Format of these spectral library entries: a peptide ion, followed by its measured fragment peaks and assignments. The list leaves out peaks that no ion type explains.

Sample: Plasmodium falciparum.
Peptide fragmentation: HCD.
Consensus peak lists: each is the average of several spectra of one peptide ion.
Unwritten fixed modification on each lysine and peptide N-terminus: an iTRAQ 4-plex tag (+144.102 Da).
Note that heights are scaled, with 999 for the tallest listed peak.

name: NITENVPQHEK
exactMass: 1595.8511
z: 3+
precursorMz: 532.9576
moz: [716.372, 291.216, 557.318, 782.431, 391.719, 420.259, 602.329, 110.072, 279.163, 815.441, 259.153, 402.249, 372.237, 145.109, 226.119, 455.275, 668.351, 473.286, 334.679, 345.142, 334.187, 584.319, 688.377, 226.083, 198.124, 685.377, 244.094, 667.366, 382.714, 344.242, 267.110, 249.099, 527.284, 363.179, 492.222, 274.189, 699.346, 787.448, 613.317, 231.158]
rel_int: [999, 815, 712, 654, 517, 491, 410, 362, 343, 338, 270, 265, 244, 229, 227, 174, 169, 146, 99, 96, 95, 93, 92, 84, 83, 82, 80, 73, 64, 64, 61, 60, 60, 53, 53, 51, 50, 49, 43, 37]
label: ["b5", "y1", "y3", "y5", "y5^2+", "y2", "b4", "imm. H", "y3^2+", "b6", "b1", "y2-H2O", "b2", "whole tag", "PQ internal", "b3-H2O", "y4-NH3", "b3", "y4-NH3^2+", "TEN internal", "y4-H2O^2+", "b4-H2O", "a5", "EN-H2O internal", "PQ-CO internal", "y4", "EN internal", "y4-H2O", "y5-H2O^2+", "a2", "HE internal", "HE-H2O internal", "precursor-NH3^3+", "PQH internal", "PQHE internal", "y1-NH3", "b5-NH3", "a6", "y9^2+", "a1"]
P(correct): 0.99

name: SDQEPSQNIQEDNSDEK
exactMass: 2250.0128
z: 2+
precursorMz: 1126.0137
moz: [604.270, 420.258, 475.227, 347.169, 291.215, 736.360, 576.275, 1108.492, 851.387, 980.431, 402.247, 1030.457, 622.317, 1091.465, 1647.757, 145.108, 447.233, 1221.571, 535.284, 1335.615, 232.141, 1143.543, 1117.504, 916.414, 701.323, 427.193, 1090.478, 540.278, 962.419, 204.145]
rel_int: [999, 583, 491, 489, 422, 341, 285, 201, 198, 177, 173, 165, 150, 147, 143, 137, 112, 108, 107, 98, 95, 95, 90, 79, 73, 71, 65, 56, 54, 30]
label: ["b4", "y2", "b3", "b2", "y1", "y5", "a4", "y8", "y6", "y7", "y2-H2O", "b8", "y4", "y8-NH3", "y13", "whole tag", "a3", "y9", "y3", "y10", "b1", "b9", "precursor-NH3^2+", "b7", "b5", "PSQN internal", "y8-H2O", "PSQNI internal", "y7-H2O", "a1"]
P(correct): 0.99

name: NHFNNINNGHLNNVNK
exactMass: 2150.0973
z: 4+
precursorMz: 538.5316
moz: [291.217, 110.072, 405.260, 386.189, 329.167, 396.214, 145.109, 387.250, 229.095, 732.417, 618.373, 377.675, 771.370, 845.504, 504.331, 259.154, 200.141, 520.295, 308.174, 388.231, 228.136, 368.219, 491.785]
rel_int: [999, 561, 500, 377, 345, 297, 254, 223, 199, 184, 128, 125, 125, 121, 119, 118, 118, 115, 106, 105, 85, 73, 71]
label: ["y1", "imm. H", "y2", "b5^2+", "b4^2+", "b2", "whole tag", "y2-H2O", "NN internal", "y5", "y4", "b5-NH3^2+", "b5", "y6", "y3", "b1", "NI-CO internal", "y8^2+", "GHL internal", "y2-NH3", "NI internal", "a2", "y7^2+"]
P(correct): 0.99

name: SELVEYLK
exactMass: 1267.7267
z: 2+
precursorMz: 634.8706
moz: [291.215, 474.269, 404.300, 361.184, 145.108, 567.364, 696.408, 136.076, 702.380, 573.338, 232.141, 795.475, 446.274, 333.190, 204.146, 678.396, 908.559, 229.118, 865.445, 545.343, 201.124, 392.182, 625.867, 342.203, 213.160, 1037.603, 293.114, 265.118, 185.165, 215.139, 243.134, 343.174]
rel_int: [999, 470, 422, 420, 338, 296, 241, 210, 188, 180, 164, 157, 139, 97, 83, 80, 68, 64, 51, 49, 46, 45, 43, 43, 39, 35, 33, 32, 32, 31, 29, 26]
label: ["y1", "b3", "y2", "b2", "whole tag", "y3", "y4", "imm. Y", "b5", "b4", "b1", "y5", "a3", "a2", "a1", "y4-H2O", "y6", "VE internal", "b6", "a4", "VE-CO internal", "VEY internal", "precursor-H2O^2+", "ELV internal", "LV internal", "y7", "EY internal", "EY-CO internal", "LV-CO internal", "EL-CO internal", "EL internal", "b2-H2O"]
P(correct): 0.99